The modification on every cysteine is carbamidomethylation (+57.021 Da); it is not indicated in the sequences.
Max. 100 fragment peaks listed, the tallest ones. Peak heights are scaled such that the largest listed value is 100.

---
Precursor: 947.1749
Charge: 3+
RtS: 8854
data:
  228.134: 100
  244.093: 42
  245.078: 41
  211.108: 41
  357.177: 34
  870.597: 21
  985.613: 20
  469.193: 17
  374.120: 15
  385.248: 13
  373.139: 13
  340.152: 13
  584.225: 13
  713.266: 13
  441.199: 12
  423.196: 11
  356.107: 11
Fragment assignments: y(7) (870.597), y(8) +D (985.613), b(2) +LN (228.134), b(3) +E (357.177), b(2)-NH3 (211.108), b(3)-NH3 (340.152), b(4)-NH3 (469.193), b(5)-NH3 (584.225), b(6)-NH3 (713.266), internal-NE (244.093), internal-ED (245.078), internal-EED-H2O (356.107), internal-EED (374.120)
Candidate: LNEEDELVSALLVNAEDDILLISRR
ID confidence: weak
Precursor neutral mass: 2838.503 Da

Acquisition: Organism of origin: Microbacterium sp. Sample details: strain: HG3. Enzyme: trypsin. Instrument = Q Exactive HF.